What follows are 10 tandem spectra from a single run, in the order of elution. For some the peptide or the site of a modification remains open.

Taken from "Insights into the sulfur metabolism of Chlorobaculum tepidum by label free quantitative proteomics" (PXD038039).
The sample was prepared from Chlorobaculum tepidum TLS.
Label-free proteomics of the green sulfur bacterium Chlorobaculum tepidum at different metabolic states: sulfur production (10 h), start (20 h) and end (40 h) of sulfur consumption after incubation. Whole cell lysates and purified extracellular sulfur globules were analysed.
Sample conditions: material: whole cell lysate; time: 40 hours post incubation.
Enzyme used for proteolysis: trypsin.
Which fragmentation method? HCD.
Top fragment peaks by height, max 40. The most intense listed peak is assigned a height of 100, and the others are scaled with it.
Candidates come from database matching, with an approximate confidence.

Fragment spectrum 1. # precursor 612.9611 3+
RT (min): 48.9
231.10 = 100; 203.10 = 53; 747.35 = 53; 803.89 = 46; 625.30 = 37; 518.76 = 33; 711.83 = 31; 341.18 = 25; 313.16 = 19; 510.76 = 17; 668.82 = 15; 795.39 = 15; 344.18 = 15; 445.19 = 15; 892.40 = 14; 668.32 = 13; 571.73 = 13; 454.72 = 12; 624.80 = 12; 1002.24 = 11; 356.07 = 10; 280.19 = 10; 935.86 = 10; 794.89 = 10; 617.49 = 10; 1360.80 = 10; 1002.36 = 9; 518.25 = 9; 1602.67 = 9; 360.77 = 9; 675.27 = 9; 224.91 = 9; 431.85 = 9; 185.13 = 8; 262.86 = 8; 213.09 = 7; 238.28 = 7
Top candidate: no peptide assigned

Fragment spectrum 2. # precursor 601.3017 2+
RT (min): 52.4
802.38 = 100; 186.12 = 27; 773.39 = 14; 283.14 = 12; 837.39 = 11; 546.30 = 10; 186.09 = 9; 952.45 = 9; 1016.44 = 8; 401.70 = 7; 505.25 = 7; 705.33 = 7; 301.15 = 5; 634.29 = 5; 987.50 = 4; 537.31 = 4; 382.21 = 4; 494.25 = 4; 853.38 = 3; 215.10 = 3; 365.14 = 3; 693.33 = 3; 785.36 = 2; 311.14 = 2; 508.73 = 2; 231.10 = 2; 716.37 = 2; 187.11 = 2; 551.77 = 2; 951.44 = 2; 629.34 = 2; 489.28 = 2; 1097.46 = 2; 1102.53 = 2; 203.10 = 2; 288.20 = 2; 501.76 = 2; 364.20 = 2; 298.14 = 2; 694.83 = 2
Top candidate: VDGKPAEGSWR (confidence 99%)
Chemical formula: C52H80N16O17 | Explained intensity: 63% | Termini: one end was not made by the enzyme | Residues whose order the peaks leave open: G3-K4, G8-R11
Peak assignments: [(186.12, "internal-GK"), (187.11, "a2"), (215.10, "b2"), (298.14, "internal-PAE"), (301.15, "internal-DGK"), (382.21, "b4-18"), (401.70, "y7^2"), (494.25, "y9^2"), (505.25, "y4"), (551.77, "y10^2"), (634.29, "y5"), (705.33, "y6"), (785.36, "y7-17"), (802.38, "y7"), (987.50, "y9"), (1102.53, "y10")]

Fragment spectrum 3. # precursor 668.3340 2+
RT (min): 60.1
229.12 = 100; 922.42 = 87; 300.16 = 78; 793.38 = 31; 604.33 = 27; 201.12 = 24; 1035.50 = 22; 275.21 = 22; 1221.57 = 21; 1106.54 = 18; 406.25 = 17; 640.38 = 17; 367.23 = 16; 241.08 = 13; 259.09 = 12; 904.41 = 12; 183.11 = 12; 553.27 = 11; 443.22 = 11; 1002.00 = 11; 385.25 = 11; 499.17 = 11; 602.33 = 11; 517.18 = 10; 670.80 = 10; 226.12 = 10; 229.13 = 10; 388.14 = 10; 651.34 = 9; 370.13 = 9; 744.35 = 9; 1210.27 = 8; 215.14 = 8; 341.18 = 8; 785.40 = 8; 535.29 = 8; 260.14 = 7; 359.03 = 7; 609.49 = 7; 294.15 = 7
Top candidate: LDAIEEEEMKK at M+1 (confidence 90%)
Chemical formula: C56H95N13O22S | Explained intensity: 69% | Residues whose order the peaks leave open: none
Peak assignments: [(201.12, "a2"), (229.12, "b2"), (241.08, "internal-EE-18"), (259.09, "internal-EE"), (260.14, "internal-MK"), (275.21, "y2"), (300.16, "b3"), (370.13, "internal-EEE-18"), (388.14, "internal-EEE"), (406.25, "y3"), (443.22, "internal-AIEE"), (517.18, "internal-EEEE"), (535.29, "y4"), (793.38, "y6"), (904.41, "y7-18"), (922.42, "y7"), (1035.50, "y8"), (1106.54, "y9"), (1221.57, "y10")]

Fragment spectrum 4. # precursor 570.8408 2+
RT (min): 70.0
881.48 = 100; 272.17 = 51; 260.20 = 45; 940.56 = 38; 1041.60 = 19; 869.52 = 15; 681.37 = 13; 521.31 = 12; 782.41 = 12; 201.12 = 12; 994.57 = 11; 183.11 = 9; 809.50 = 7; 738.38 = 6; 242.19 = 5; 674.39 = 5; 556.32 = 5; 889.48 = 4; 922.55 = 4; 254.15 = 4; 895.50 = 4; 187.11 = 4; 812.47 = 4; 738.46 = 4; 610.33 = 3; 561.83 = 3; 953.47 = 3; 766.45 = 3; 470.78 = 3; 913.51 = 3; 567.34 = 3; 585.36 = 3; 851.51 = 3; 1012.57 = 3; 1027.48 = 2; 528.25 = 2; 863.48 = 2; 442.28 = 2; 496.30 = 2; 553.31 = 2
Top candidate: VTAGARPIDLK (confidence 99%)
Chemical formula: C50H89N15O15 | Explained intensity: 68% | Termini: one end was not made by the enzyme | Residues whose order the peaks leave open: G4-R6, P7-I8
Peak assignments: [(183.11, "b2-18"), (201.12, "b2"), (242.19, "y2-18"), (254.15, "b3-18"), (260.20, "y2"), (470.78, "y9^2"), (521.31, "y10^2"), (556.32, "b6"), (561.83, "precursor-18^2"), (585.36, "y5"), (738.46, "a8"), (766.45, "b8"), (851.51, "y8-18"), (863.48, "b9-18"), (869.52, "y8"), (881.48, "b9"), (922.55, "y9-18"), (940.56, "y9"), (994.57, "b10"), (1041.60, "y10")]

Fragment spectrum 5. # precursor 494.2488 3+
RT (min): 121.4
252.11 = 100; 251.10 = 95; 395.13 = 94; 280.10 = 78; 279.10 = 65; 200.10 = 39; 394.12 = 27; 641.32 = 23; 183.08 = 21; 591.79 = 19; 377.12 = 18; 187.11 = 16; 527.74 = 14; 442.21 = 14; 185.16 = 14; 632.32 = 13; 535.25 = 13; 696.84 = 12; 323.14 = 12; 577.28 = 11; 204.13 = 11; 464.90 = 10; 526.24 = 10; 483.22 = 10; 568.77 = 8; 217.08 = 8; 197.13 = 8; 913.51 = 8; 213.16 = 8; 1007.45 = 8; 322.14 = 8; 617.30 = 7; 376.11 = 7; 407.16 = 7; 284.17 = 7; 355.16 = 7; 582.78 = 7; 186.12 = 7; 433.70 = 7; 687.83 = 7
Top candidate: AQVLADTLDQAIGK plus a calcium ion in place of two protons (+37.947 Da), site not determined (confidence 40%); else something else (confidence 60%)
Peak assignments: [(183.08, "b2-17"), (186.12, "y2-18"), (187.11, "y2-17"), (200.10, "b2"), (204.13, "y2"), (433.70, "y8-17^2"), (442.21, "y8^2"), (526.24, "y10-18^2"), (535.25, "y10^2"), (582.78, "y11-18^2"), (591.79, "y11^2"), (632.32, "y12-18^2"), (641.32, "y12^2"), (696.84, "y13-17^2")]

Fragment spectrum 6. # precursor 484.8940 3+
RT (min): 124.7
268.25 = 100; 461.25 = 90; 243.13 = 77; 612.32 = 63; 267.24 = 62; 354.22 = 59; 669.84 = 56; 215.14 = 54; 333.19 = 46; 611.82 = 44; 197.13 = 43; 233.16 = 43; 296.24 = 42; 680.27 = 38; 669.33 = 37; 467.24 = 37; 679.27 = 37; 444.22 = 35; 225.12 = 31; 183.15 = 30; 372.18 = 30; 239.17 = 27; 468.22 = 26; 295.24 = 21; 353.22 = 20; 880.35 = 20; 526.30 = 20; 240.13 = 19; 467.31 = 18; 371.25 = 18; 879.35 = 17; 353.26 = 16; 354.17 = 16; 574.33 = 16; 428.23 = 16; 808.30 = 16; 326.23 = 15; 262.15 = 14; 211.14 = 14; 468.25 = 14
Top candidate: IGLNLDEAIQASR + an iron(III) ion in place of three protons (+52.911 Da) (site open) (confidence 90%)
Peak assignments: [(262.15, "y2"), (333.19, "y3"), (444.22, "y4-17"), (461.25, "y4"), (574.33, "y5"), (808.30, "b7"), (879.35, "b8")]

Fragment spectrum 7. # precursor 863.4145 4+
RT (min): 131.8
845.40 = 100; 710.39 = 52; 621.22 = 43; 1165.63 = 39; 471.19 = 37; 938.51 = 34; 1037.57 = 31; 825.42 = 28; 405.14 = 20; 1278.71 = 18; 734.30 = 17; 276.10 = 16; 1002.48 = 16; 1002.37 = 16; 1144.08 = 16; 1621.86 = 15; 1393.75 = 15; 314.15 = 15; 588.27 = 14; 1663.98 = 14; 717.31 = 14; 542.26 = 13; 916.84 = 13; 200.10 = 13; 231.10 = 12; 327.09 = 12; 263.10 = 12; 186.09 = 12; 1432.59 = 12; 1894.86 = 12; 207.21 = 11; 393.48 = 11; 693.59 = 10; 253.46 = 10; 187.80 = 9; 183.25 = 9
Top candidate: M[Oxidation]QETDIQTAQNASTEYGATNIQVLDGIEHVR at M+2 (confidence 90%)
Chemical formula: C143H230N42O55S | Explained intensity: 49% | Residues whose order the peaks leave open: M1-Q2, T4-D5, Q7-Y16, G17-N20, G26-R31
Peak assignments: [(186.09, "internal-NA"), (200.10, "internal-AQ"), (231.10, "internal-ET"), (276.10, "b2"), (314.15, "internal-AQN"), (405.14, "b3"), (621.22, "b5"), (710.39, "y6"), (734.30, "b6"), (825.42, "y7"), (938.51, "y8"), (1037.57, "y9"), (1165.63, "y10"), (1278.71, "y11"), (1621.86, "y15")]

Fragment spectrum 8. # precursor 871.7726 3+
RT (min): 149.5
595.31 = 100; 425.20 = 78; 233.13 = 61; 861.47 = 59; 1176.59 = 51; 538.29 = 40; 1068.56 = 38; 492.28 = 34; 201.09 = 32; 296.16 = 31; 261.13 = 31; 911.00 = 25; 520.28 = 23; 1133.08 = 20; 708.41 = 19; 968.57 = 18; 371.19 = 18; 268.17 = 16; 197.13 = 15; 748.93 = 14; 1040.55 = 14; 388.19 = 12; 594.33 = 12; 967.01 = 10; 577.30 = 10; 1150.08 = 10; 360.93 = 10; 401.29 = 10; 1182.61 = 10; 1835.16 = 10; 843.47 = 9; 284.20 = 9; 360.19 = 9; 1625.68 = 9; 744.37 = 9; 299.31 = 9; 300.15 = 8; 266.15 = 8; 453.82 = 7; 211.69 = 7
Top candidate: M[Oxidation]LSEGEEVPEHFSRPEVLEILR at M+1 (confidence 90%)
Chemical formula: C114H182N30O38S | Explained intensity: 37% | Residues whose order the peaks leave open: M1-L2, G5-E7, P9-R14, P15-E19, I20-R22
Peak assignments: [(197.13, "b2-64"), (233.13, "a2"), (261.13, "b2"), (401.29, "y3"), (861.47, "y14^2"), (911.00, "y15^2"), (967.01, "y16-17^2"), (968.57, "y8"), (1068.56, "y18^2"), (1133.08, "y19^2"), (1176.59, "y20^2")]

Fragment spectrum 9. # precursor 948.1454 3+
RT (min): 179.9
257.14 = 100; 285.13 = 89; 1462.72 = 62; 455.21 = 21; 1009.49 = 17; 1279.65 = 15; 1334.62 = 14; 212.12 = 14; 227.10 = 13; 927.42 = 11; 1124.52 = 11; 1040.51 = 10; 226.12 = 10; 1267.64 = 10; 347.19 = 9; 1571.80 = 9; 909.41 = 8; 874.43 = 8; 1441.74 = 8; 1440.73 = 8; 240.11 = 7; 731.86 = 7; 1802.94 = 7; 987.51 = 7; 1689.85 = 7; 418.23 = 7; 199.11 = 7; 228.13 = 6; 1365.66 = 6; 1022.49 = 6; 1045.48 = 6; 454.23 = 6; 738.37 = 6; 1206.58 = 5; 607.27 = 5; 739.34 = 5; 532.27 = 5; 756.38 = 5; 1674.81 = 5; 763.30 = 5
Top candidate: HFPELDSTILNLPGAIDLVNENAAEK + a sodium ion in place of a proton (+21.982 Da) (site open) (confidence 90%)
Peak assignments: [(199.11, "internal-PE-28"), (226.12, "internal-PGA"), (227.10, "internal-PE"), (228.13, "internal-LN"), (257.14, "a2"), (285.13, "b2"), (347.19, "y3"), (418.23, "y4"), (455.21, "b8-18^2"), (532.27, "y5"), (731.86, "y14^2"), (739.34, "b6"), (874.43, "y8"), (909.41, "b8-18"), (927.42, "b8"), (987.51, "y9"), (1022.49, "b9-18"), (1040.51, "b9"), (1124.52, "y10"), (1267.64, "b11"), (1279.65, "y24^2"), (1365.66, "y13"), (1462.72, "y14"), (1689.85, "y16"), (1802.94, "y17")]

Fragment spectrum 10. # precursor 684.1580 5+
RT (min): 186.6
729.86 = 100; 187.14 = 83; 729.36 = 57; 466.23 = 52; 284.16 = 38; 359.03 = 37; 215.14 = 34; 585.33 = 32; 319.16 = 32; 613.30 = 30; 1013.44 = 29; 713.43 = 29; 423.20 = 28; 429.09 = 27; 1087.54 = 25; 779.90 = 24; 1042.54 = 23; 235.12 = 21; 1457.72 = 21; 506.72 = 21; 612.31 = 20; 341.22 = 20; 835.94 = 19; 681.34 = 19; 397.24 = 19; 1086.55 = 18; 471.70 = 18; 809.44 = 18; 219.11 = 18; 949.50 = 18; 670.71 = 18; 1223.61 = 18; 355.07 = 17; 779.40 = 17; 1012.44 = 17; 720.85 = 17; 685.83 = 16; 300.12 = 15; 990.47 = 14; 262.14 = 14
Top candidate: TLSIPDSLIETYWNLLVPHHSGN[Deamidated]DKPIAER (confidence 40%); else TLSIPDSLIETYWN[Deamidated]LLVPHHSGNDKPIAER (confidence 5%); else something else (confidence 55%)
Peak assignments for the first candidate: [(187.14, "a2"), (215.14, "b2"), (235.12, "internal-PH"), (284.16, "b3-18"), (300.12, "internal-PDS"), (341.22, "internal-NLL"), (397.24, "b4-18"), (585.33, "y5"), (681.34, "y12^2"), (713.43, "y6"), (720.85, "y13-18^2"), (729.86, "y13^2"), (779.40, "y14^2"), (779.90, "y14^2+i"), (809.44, "b8-18"), (835.94, "y15^2"), (949.50, "y17^2"), (1042.54, "y18^2"), (1087.54, "y10")]